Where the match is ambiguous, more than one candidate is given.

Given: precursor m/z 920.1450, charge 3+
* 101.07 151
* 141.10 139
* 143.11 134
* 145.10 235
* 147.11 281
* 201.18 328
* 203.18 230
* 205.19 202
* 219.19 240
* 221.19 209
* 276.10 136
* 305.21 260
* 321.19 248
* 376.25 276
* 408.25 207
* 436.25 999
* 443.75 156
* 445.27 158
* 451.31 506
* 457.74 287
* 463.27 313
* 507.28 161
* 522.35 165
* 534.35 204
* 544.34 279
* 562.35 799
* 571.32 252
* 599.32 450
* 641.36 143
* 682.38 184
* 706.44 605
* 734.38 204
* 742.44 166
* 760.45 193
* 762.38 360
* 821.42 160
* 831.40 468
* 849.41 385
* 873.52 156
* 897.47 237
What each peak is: 451.31: y_1; 522.35: y_2; 682.38: y_3; 897.47: y_5; 376.25: b_1; 463.27: b_2; 562.35: b_3; 760.45: b_5; 873.52: b_6; 445.27: b_2-H2O; 544.34: b_3-H2O; 742.44: b_5-H2O; 534.35: a_3; 101.07: imm. Q; 305.21: cleaved tag
Plausible peptides:
1. (itraq8)-ASVPTIQDQASAM(ox)QLSQC(cam)AK(itraq8) 0.90
Mods: an iTRAQ 8-plex tag on the N-terminus, oxidation on M13, carbamidomethylation on C18 and an iTRAQ 8-plex tag on K20
Precursor error: -4.3 ppm
Precursor neutral mass: 2757.413 Da

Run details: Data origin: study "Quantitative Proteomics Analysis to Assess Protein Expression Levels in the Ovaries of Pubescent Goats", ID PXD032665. The origin of the sample is Capra hircus. Sample details: strain: Anhui white goat; material: ovary; itraq mix: prepubertal and pubertal ovaries. Enzyme: trypsin. Measurements were performed with Q Exactive HF as the instrument.